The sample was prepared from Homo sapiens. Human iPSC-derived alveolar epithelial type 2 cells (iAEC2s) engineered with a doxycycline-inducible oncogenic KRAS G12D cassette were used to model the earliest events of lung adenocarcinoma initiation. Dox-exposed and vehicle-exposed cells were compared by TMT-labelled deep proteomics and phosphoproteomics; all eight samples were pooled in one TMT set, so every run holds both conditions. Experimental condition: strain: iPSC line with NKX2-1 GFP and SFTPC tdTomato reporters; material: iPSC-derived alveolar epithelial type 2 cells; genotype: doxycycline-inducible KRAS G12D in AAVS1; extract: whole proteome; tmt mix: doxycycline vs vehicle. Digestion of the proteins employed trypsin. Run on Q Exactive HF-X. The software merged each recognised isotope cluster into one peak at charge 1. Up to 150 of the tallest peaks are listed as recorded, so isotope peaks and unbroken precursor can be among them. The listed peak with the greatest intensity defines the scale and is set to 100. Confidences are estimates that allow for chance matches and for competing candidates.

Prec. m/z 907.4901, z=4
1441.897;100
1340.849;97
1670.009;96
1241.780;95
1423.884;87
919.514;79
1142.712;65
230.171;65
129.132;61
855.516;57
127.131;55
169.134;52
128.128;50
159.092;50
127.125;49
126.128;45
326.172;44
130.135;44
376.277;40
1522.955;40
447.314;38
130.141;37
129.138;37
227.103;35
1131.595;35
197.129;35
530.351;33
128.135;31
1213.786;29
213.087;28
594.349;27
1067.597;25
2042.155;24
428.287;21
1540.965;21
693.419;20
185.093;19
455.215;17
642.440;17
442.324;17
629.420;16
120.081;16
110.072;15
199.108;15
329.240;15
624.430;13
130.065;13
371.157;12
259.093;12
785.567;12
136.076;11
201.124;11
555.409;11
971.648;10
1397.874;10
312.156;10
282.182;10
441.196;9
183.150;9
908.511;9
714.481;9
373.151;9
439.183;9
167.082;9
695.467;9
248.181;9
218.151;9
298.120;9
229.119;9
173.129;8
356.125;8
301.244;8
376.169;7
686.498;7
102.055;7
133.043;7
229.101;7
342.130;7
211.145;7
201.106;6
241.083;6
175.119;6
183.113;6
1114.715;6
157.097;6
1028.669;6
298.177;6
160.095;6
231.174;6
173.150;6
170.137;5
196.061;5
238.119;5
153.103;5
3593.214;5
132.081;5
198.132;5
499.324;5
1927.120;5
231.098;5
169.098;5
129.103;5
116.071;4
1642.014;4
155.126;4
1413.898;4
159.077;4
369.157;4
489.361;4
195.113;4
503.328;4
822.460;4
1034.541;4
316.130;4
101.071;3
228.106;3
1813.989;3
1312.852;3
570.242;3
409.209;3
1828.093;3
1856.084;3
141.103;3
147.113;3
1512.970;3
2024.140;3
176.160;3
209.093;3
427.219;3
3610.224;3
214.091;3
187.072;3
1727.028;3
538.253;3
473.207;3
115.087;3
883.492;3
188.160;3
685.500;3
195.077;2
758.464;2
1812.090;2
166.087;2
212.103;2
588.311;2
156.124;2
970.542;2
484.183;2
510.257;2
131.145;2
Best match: (tmt)-VK(tmt)VWGNVVTVEWADPVEEPDPEVM(ox)AK(tmt) (prob. 99%)
Modified residues: a TMT 6/10/11-plex tag on the N-terminus, a TMT 6/10/11-plex tag on K2, oxidation on M24 and a TMT 6/10/11-plex tag on K26
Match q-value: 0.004
Source protein: Heterogeneous nuclear ribonucleoprotein R (HNRNPR, O43390)
Organism: Homo sapiens
Stretches of unproven order: P15-E18
Annotation: 376.28 (y1) | 447.31 (y2) | 594.35 (y3) | 693.42 (y4) | 822.46 (y5) | 919.51 (y6) | 1034.54 (y7) | 1131.60 (y8) | 329.24 (b1) | 686.50 (b2) | 785.57 (b3) | 971.65 (b4) | 1028.67 (b5) | 1142.71 (b6) | 1241.78 (b7) | 1340.85 (b8) | 1441.90 (b9) | 1540.97 (b10) | 1670.01 (b11) | 1856.08 (b12) | 1927.12 (b13) | 2042.16 (b14) | 530.35 (y3-CH4SO) | 629.42 (y4-CH4SO) | 758.46 (y5-CH4SO) | 855.52 (y6-CH4SO) | 970.54 (y7-CH4SO) | 1067.60 (y8-CH4SO) | 1423.88 (b9-H2O) | 1522.96 (b10-H2O) | 2024.14 (b14-H2O) | 301.24 (a1) | 1114.72 (a6) | 1213.79 (a7) | 1312.85 (a8) | 1413.90 (a9) | 1512.97 (a10) | 1642.01 (a11) | 1828.09 (a12) | 1813.99 (parent²⁺) | 159.08 (AD-CO internal) | 169.13 (PV-CO internal) | 173.13 (VT-CO internal) | 183.11 (VT-H2O internal) | 185.09 (DP-CO internal) | 187.07 (AD internal) | 197.13 (PV internal) | 199.11 (EP-CO internal) | 201.12 (VT internal) | 209.09 (EP-H2O internal) | 213.09 (DP internal) | 227.10 (EP internal) | 229.12 (VE internal) | 231.10 (EE-CO internal) | 241.08 (EE-H2O internal) | 259.09 (EE internal) | 298.12 (EW-H2O internal) | 312.16 (DPV internal) | 316.13 (EW internal) | 326.17 (PVE internal) | 342.13 (EPD internal) | 373.15 (WAD internal) | 439.18 (EPDP internal) | 441.20 (DPVE internal) | 455.22 (PVEE internal) | 473.21 (PEVM(ox) internal) | 538.25 (PDPEV internal) | 102.06 (immonium E) | 159.09 (immonium W) | 230.17 (intact tag) | 126.13 (reporter ion) | 127.13 (reporter ion) | 127.13 (reporter ion) | 128.13 (reporter ion) | 128.14 (reporter ion) | 129.13 (reporter ion) | 129.14 (reporter ion) | 130.14 (reporter ion) | 130.14 (reporter ion) | 131.15 (reporter ion) | 160.10 (immonium W M+1) | 170.14 (PV-CO internal M+1) | 198.13 (PV internal M+1) | 214.09 (DP internal M+1) | 228.11 (EP internal M+1) | 231.17 (intact tag M+1)